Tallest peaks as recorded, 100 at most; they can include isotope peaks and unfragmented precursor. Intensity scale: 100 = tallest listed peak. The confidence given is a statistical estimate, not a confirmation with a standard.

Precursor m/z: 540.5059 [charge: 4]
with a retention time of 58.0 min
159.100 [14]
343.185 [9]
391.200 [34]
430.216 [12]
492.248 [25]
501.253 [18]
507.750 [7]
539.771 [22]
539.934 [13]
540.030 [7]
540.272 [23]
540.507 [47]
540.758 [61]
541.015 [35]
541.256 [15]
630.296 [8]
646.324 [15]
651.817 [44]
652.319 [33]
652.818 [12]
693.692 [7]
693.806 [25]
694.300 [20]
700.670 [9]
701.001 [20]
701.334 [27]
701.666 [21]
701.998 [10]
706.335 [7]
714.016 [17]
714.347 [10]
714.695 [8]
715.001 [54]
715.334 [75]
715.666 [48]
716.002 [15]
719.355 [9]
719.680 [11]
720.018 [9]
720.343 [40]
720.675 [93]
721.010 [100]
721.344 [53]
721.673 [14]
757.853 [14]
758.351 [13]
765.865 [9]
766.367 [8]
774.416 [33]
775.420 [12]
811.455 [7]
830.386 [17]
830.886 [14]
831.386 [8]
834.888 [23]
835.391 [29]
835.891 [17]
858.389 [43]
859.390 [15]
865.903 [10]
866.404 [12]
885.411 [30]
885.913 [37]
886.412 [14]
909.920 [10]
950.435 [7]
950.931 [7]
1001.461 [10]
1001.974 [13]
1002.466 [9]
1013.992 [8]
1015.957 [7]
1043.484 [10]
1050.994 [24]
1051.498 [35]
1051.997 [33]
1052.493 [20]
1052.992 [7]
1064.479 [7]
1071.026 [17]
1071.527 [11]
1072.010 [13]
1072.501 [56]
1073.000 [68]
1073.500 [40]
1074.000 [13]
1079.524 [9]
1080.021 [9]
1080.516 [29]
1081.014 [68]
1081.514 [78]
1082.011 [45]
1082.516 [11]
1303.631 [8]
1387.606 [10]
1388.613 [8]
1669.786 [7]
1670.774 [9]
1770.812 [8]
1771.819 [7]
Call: LMETGPKDPC[Carbamidomethyl]RMPEASSPR
Match confidence: confident
Also possible: n/a
Chemical formula: C88H147N27O30S3
Calculated monoisotopic mass: 2157.9969 Da
Precursor error: -1.1 ppm
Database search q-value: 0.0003
Species: Mus musculus
Neutral mass: 2157.994 Da
Stretches of unproven order: L1-E3, G5-P6, D8-C10, M12-P13, S17-P18
Ions assigned:
* 159.100 = z1
* 343.185 = z3
* 391.200 = c3
* 430.216 = z4
* 492.248 = c4
* 501.253 = z5
* 507.750 = z9^2
* 540.507 = p^4
* 540.758 = p^4 isotope
* 630.296 = z6
* 646.324 = c6
* 651.817 = c11^2
* 652.319 = c11^2 isotope
* 652.818 = c11^2 2nd isotope
* 693.806 = z12^2
* 720.343 = p^3
* 720.675 = p^3 isotope
* 721.010 = p^3 2nd isotope
* 721.344 = p^3 3rd isotope
* 757.853 = z13^2
* 758.351 = z13^2 isotope
* 765.865 = c13^2
* 766.367 = c13^2 isotope
* 774.416 = c7
* 775.420 = c7 isotope
* 830.386 = c14^2
* 830.886 = c14^2 isotope
* 831.386 = c14^2 2nd isotope
* 834.888 = z15^2
* 835.391 = z15^2 isotope
* 835.891 = z15^2 2nd isotope
* 858.389 = z8
* 859.390 = z8 isotope
* 865.903 = c15^2
* 866.404 = c15^2 isotope
* 885.411 = z16^2
* 885.913 = z16^2 isotope
* 886.412 = z16^2 2nd isotope
* 1001.461 = c18^2
* 1387.606 = z12+1
* 1388.613 = z12+1 isotope
* 1669.786 = z15+1

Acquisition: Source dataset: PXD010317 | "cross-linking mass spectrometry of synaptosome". Species sampled: Mus musculus. The sample: run type: fraction series; strain: C57BL/6; material: hippocampus; extract: synaptosome fraction; treatment: DSSO cross-linking; fraction: SCX fraction 17. Digested with trypsin. Instrument = LTQ Orbitrap Elite; fragmentation = ETD.